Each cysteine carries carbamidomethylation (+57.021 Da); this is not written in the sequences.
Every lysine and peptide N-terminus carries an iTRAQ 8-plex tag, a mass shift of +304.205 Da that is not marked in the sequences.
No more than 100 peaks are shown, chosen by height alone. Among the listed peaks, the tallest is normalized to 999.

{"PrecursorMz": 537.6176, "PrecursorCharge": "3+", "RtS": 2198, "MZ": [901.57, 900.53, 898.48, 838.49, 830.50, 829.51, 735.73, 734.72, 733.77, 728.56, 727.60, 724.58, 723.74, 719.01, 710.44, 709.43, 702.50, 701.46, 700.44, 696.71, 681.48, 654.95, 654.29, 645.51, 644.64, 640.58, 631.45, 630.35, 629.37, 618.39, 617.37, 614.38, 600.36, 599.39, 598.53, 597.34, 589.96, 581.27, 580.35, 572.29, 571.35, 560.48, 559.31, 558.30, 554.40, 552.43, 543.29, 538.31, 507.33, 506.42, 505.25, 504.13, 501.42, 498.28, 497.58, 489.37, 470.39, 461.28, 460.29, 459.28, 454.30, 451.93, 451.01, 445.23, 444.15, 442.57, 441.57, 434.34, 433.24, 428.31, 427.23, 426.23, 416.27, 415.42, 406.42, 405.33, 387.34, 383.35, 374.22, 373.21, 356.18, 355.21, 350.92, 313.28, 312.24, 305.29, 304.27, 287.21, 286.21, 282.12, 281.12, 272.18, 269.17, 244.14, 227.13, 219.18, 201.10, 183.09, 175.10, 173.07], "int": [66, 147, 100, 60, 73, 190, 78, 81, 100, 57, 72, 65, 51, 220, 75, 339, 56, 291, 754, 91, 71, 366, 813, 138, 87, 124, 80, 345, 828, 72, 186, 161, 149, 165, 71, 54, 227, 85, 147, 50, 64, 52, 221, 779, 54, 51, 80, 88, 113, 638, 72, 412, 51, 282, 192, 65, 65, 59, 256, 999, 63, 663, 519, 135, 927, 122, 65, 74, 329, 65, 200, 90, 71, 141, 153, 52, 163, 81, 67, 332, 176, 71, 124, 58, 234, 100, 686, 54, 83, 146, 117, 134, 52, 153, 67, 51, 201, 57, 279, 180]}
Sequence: QFEERLAEER (near certain, 99%)
Monoisotopic mass: 1609.8367 Da
Bond coverage: 7 of 9
Source protein: Eukaryotic translation initiation factor 3 subunit A (Eif3a, Q1JU68)
Residues: 778-787
Matched peaks: 175.10 is y1; 286.21 is y2-18; 304.27 is y2; 387.34 is y6(2+); 405.33 is a1; 433.24 is y3 or b1; 451.93 is y7(2+); 504.13 is y4; 505.25 is y4 M+1; 552.43 is a2; 554.40 is b6(2+); 580.35 is b2; 589.96 is y9(2+) or b7(2+); 617.37 is y5; 618.39 is y5 M+1; 645.51 is b8-18(2+); 654.29 is b8(2+); 681.48 is a3; 709.43 is b3; 710.44 is b3 M+1; 719.01 is b9(2+); 838.49 is b4

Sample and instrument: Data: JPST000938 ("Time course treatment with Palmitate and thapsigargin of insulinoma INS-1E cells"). The sample analysed here came from Rattus rattus. Experimental condition: material: INS-1E insulinoma cells; strain: INS-1E. Proteins were digested with trypsin. Which instrument and fragmentation? LTQ Orbitrap Velos and CID. MS2 resolution: low (0.5 m/z tolerance).